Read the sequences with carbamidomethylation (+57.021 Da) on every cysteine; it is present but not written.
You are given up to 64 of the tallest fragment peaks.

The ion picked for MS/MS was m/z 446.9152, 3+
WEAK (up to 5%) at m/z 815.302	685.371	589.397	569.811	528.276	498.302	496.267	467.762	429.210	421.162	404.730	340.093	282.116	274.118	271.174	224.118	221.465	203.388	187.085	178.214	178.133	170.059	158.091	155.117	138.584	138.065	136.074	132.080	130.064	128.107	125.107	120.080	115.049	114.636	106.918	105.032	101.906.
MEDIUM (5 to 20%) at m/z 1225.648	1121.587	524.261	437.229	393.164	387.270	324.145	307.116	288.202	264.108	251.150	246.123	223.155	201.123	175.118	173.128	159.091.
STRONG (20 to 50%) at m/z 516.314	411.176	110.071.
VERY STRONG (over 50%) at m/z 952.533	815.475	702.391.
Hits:
1. LSWHLWEVLR	firm, 99%
Chemical formula: C65H95N17O14
Monoisotopic mass: 1337.7244 Da
Precursor mass error: -0.5 ppm
Share of listed intensity explained: 88%
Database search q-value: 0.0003
Stretches of unproven order: none
What each peak is: y1 (175.118), y2 (288.202), y3 (387.270), y4 (516.314), y5 (702.391), y6 (815.475), y7 (952.533), y8++ (569.811), y9 (1225.648), b2 (201.123), b4 (524.261), y1-NH3 (158.091), y2-NH3 (271.174), y4-H2O (498.302), y5-NH3 (685.371), y7-H2O++ (467.762), y8-NH3 (1121.587), a2 (173.128), a4 (496.267), int HL-CO (223.155), int SW-CO (246.123), int HL (251.150), int SW (274.118), int WH (324.145), int SWH-H2O (393.164), int SWH (411.176), int LWE (429.210), int WHL (437.229), int LWEV (528.276), immonium H (110.071), immonium W (159.091)

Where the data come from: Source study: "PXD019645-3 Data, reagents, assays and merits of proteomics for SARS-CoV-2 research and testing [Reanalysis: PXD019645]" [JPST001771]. Proteins were digested with trypsin. Acquisition instrument: Orbitrap Fusion Lumos.